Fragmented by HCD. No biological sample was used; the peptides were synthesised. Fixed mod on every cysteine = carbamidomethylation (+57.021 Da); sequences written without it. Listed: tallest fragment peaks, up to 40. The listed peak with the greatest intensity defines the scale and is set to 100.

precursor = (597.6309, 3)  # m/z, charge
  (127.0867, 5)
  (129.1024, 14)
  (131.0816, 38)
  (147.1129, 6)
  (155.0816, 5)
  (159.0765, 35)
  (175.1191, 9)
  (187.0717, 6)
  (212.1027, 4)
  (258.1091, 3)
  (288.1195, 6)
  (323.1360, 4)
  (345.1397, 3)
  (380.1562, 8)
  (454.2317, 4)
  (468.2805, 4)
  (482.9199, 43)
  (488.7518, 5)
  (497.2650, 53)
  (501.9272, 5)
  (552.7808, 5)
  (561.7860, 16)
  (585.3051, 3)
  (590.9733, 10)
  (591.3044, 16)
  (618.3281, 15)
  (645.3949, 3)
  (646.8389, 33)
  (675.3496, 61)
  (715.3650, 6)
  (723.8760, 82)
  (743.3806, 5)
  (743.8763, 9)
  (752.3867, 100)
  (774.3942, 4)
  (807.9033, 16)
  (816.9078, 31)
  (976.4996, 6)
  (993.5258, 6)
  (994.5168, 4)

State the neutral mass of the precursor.
Computed: 1789.871 Da. Method: (m/z − 1.00728) × 3.

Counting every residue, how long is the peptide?
A total of 17 residues.

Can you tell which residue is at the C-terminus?
Arginine, i.e. R.

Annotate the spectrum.
y1: 175.12
y3: 468.28
y8: 993.53
y8^2+: 497.27
y9^2+: 561.79
y10^2+: 618.33
y11^2+: 646.84
y12^2+: 675.35
y13^2+: 723.88
y14^2+: 752.39
y14^3+: 501.93
y15^2+: 816.91
b2: 159.08
b3: 288.12
b4: 345.14
y8-NH3: 976.50
y8-NH3^2+: 488.75
y9-H2O^2+: 552.78
y13-NH3^2+: 715.37
y14-H2O^2+: 743.38
y14-NH3^2+: 743.88
y15-H2O^2+: 807.90
a2: 131.08
int. GP-CO: 127.09
int. GP: 155.08
int. EG: 187.07
int. GPG: 212.10
int. AEG: 258.11
int. PGGLE: 454.23

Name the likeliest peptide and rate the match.
SAEGPGGLEPGLEEHRR
Chance of being right: 99%